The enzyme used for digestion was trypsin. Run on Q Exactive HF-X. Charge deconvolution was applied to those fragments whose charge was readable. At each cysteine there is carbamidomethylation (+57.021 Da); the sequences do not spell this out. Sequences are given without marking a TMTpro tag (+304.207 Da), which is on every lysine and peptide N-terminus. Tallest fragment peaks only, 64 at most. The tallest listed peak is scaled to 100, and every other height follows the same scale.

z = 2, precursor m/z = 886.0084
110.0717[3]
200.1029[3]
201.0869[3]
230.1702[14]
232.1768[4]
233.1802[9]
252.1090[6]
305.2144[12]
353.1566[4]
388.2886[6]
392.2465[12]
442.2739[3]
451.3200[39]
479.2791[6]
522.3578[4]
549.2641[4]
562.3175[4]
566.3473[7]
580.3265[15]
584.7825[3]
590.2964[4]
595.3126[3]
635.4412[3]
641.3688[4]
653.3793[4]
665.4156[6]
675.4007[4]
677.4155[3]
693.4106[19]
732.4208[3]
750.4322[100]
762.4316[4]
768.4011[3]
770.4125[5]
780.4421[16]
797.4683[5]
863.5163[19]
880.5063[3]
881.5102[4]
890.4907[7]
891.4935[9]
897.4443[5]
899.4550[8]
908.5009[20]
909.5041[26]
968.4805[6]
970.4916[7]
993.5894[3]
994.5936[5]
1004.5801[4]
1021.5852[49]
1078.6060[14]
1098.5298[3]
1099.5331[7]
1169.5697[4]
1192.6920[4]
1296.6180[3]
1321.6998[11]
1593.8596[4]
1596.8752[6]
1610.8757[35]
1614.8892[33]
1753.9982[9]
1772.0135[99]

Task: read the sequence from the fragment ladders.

The precursor appears at m/z 886.0084 with charge 2+; its neutral mass is 1770.002 Da.

From a start of water plus a proton (19.018), the y ions read from the C-terminal end:
y1 451.3200: +432.3022 = K(+304.21)
y2 566.3473: +115.0273 = D
y3 653.3793: +87.0320 = S
y4 750.4322: +97.0529 = P
y5 863.5163: +113.0841 = L/I
y7 1078.6060: +215.0897 = a gap, perhaps N + T, or Q + S
Difference between MH+ and the last y ion: 692.40 = residues not identified by this step

b-ion series, N-terminus onward, starting at 1.007 (a proton):
b1 392.2465: +391.2392 = S with the terminal +304.21
b2 479.2791: +87.0326 = S
b3 580.3265: +101.0474 = T
b4 693.4106: +113.0841 = L/I
b5 780.4421: +87.0315 = S
b6 908.5009: +128.0588 = Q
b7 1021.5852: +113.0843 = L/I

So the match is SSTLSQLPSDK, and its mass works out to 1770.002 Da. The steps do not tell L from I, so the letters chosen there are not shown by the ladders.

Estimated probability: 0.99
Fragment matches:
| m/z | ion |
|---|---|
| 305.2144 | intact tag |
| 392.2465 | b1 |
| 451.3200 | y1 |
| 479.2791 | b2 |
| 562.3175 | b3-H2O |
| 566.3473 | y2 |
| 580.3265 | b3 |
| 653.3793 | y3 |
| 665.4156 | a4 |
| 675.4007 | b4-H2O |
| 693.4106 | b4 |
| 732.4208 | y4-H2O |
| 750.4322 | y4 |
| 762.4316 | b5-H2O |
| 780.4421 | b5 |
| 863.5163 | y5 |
| 880.5063 | a6 |
| 890.4907 | b6-H2O |
| 908.5009 | b6 |
| 993.5894 | a7 |
| 1021.5852 | b7 |
| 1078.6060 | y7 |